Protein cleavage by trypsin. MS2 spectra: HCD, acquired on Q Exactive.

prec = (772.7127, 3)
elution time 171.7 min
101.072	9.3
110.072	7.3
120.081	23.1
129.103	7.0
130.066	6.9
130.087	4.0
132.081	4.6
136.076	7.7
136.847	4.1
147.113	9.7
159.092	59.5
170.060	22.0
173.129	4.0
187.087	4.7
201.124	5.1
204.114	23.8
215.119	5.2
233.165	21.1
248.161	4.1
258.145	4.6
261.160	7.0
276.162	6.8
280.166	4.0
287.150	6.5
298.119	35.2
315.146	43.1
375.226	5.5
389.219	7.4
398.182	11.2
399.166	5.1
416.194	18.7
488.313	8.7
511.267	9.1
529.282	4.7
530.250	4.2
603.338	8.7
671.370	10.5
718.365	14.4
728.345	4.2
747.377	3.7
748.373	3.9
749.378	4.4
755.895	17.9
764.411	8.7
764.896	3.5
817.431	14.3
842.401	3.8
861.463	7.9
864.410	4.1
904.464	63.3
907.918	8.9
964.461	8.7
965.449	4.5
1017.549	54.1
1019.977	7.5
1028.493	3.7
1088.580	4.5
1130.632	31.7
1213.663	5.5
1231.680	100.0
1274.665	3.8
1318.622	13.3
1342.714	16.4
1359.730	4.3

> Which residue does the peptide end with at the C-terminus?
Lysine, i.e. K.

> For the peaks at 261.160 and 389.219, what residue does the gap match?
The gap is 128.059, which matches glutamine (Q), residue mass 128.059.

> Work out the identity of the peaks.
mz,ion
101.072,imm. Q
110.072,imm. H
120.081,imm. F
129.103,y1-H2O
130.087,y1-NH3
147.113,y1
159.092,imm. W
233.165,a2
248.161,y2
261.160,b2
389.219,b3
728.345,y12++
749.378,y6
842.401,y14++
861.463,b7
864.410,y7
907.918,y15++
964.461,y16++
1019.977,y17-NH3++
1028.493,y17++
1318.622,y11

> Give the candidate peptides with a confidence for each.
  LFQLMVEHPLEDDTVDWTK, 0.99

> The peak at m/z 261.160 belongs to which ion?
The peak at m/z 261.160 is assigned to b2, which represents the first 2 residues (LF), charge 1+.

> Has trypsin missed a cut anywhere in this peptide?
Zero missed sites.